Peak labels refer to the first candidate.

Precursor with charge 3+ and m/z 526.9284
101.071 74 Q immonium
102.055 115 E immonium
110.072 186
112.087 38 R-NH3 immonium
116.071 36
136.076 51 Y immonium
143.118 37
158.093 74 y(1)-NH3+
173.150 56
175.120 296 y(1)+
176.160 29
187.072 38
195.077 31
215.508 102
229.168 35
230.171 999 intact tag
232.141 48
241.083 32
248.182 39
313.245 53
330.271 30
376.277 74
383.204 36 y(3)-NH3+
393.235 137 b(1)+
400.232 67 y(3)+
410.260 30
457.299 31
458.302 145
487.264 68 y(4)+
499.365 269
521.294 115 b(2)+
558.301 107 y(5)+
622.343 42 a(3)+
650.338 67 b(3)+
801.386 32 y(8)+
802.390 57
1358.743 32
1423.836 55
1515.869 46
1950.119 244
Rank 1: (tmt)-YQEQGGEASPQR (99%)
Mods: a TMT 6/10/11-plex tag on the N-terminus
Chemical formula: C63[13C]4H104N19[15N]O24
Intensity explained: 57%
Cleavages seen: 8 of 11
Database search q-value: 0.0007
Protein match: Drebrin-like protein (DBNL, Q9UJU6)
Protein positions: 224-235
Observed mass: 1577.763 Da
Stretches of unproven order: G5-E7, P10-Q11

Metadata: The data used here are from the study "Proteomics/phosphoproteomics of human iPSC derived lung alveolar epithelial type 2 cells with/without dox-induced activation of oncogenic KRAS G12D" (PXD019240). The sample originates from Homo sapiens. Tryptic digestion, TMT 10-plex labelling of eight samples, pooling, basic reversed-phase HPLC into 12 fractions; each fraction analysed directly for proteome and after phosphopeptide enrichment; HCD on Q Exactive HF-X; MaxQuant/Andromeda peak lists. Sample conditions: strain: iPSC line with NKX2-1 GFP and SFTPC tdTomato reporters; material: iPSC-derived alveolar epithelial type 2 cells; genotype: doxycycline-inducible KRAS G12D in AAVS1; extract: whole proteome; tmt mix: doxycycline vs vehicle. The proteins had been digested by trypsin. Instrument used: Q Exactive HF-X. Note that fragments of known charge are reported as if singly charged.